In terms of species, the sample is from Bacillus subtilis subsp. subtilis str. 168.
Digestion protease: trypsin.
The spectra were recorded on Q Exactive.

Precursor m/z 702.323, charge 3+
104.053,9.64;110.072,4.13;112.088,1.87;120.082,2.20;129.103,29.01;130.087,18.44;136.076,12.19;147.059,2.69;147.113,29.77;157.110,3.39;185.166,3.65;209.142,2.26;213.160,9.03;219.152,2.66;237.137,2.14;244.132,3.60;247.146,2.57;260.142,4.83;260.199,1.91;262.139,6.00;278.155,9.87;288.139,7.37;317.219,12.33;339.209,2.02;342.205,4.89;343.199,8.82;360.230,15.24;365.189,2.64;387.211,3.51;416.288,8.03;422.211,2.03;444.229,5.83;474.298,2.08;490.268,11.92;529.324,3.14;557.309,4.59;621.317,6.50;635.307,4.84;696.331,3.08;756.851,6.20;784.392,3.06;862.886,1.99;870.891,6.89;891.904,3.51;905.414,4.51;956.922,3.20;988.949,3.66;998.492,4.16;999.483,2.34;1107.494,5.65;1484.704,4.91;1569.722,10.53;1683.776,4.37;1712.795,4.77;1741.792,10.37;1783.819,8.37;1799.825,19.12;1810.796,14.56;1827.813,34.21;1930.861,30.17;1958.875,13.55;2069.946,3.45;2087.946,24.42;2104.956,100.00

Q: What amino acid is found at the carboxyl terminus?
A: Lysine, i.e. K.

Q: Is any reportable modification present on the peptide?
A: No, there is none to report.

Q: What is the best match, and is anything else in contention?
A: RYGMIYVDRDNEGNGSMK (99%)

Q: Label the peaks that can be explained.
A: 2104.956 is p; 1827.813 is b16; 1930.861 is y17-H2O; 147.113 is y1; 129.103 is y1-H2O; 1799.825 is a16; 130.087 is y1-NH3; 1810.796 is b16-NH3; 1958.875 is b17; 136.076 is immonium Y; 1569.722 is b13; 278.155 is y2; 104.053 is immonium M; 288.139 is y6-H2O++; 870.891 is b15++; 621.317 is b5; 756.851 is b12++; 1107.494 is y10; 635.307 is b10++; 260.142 is y2-H2O; 905.414 is b16-H2O++; 1683.776 is b14; 998.492 is b8; 696.331 is p-H2O+++; 784.392 is b6; 365.189 is y3; 422.211 is y4; 112.088 is immonium R-NH3

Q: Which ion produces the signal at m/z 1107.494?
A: The annotation at m/z 1107.494 is y10, which stands for the last 10 residues (RDNEGNGSMK), charge 1+.

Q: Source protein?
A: Aryl-phospho-beta-D-glucosidase BglA (bglA, P42973), residues 441 to 458.

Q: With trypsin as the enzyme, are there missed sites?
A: The chain stayed uncut after R1 and R9, which makes 2.

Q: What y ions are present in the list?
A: y1, y2, y3, y4 and y10.